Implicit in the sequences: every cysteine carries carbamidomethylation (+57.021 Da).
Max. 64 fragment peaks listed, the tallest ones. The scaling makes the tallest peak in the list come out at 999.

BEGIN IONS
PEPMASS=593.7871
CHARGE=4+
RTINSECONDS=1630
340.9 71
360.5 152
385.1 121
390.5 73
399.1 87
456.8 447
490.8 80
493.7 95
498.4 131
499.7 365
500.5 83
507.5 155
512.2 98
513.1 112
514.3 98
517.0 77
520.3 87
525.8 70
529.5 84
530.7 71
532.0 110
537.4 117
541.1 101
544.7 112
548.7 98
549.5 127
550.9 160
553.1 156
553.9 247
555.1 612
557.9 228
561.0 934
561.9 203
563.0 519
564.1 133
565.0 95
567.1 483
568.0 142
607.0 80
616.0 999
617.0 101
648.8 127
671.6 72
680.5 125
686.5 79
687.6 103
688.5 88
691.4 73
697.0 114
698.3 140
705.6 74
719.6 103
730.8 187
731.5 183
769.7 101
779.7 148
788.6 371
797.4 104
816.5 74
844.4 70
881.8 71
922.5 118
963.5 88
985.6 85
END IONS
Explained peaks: y6 719.6, y8 +ED 963.5, y10++ +GL 567.1, y11++ +P 616.0, y13++ +TE 730.8, y14++ +D 788.6, y16++ +SV 881.8, b6 698.3, b7 +V 797.4, b8++ +D 456.8, b12++ 648.8, b13++ +L 705.6, y7-H2O 816.5, b10-H2O++ 563.0, y12++ or b6-H2O 680.5
Likeliest peptide: HRETSSVDTEPGLEDSKEEVK
Estimated confidence: 99%
PTMs: none
Chemical formula: C97H158N28O41
Mass error: +2.3 ppm
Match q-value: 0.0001

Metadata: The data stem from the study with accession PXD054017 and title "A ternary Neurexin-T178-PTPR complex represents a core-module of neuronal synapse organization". Species in the dataset: Mus musculus and Rattus norvegicus. Conditions of this sample: material: brain membrane fraction; treatment: control IgG affinity purification; method: Orbitrap Elite, CID top10. Protease: trypsin. The fragments were produced by CID. Fragment m/z values are accurate only to about 0.5.